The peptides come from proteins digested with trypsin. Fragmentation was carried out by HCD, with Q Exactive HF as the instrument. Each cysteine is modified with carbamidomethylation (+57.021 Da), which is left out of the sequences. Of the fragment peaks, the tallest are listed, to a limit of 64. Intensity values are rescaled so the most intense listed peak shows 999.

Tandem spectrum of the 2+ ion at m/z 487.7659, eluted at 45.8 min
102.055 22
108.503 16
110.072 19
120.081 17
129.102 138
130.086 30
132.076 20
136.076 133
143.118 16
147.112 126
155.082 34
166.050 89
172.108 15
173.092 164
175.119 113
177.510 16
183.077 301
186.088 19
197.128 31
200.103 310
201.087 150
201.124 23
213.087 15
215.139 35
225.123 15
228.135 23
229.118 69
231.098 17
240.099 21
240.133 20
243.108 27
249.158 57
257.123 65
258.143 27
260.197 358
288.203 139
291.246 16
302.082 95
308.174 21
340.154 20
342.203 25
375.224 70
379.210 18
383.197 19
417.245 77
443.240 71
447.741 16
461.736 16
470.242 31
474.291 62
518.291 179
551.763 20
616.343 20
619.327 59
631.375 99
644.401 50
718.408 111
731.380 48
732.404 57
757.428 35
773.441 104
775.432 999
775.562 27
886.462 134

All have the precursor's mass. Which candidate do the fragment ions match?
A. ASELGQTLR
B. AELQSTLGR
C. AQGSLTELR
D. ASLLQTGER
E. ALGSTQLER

C fits best. The counts of b and y ions that match are 2 for A, 2 for B, 9 for C, 1 for D and 2 for E.

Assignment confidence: 99%
Identified fragments:
ion	m/z
Imm-E	102.055
a2	172.108
y1	175.119
b2-NH3	183.077
internal QG	186.088
internal LT-H2O	197.128
b2	200.103
internal SL	201.124
internal TE-H2O	213.087
internal LT	215.139
internal TE	231.098
b3-NH3	240.099
internal GSL-H2O	240.133
b3	257.123
internal GSL	258.143
y2	288.203
y7-H2O++	379.210
y3	417.245
y8-H2O++	443.240
y4	518.291
y5	631.375
y6	718.408
y7	775.432
y8-NH3	886.462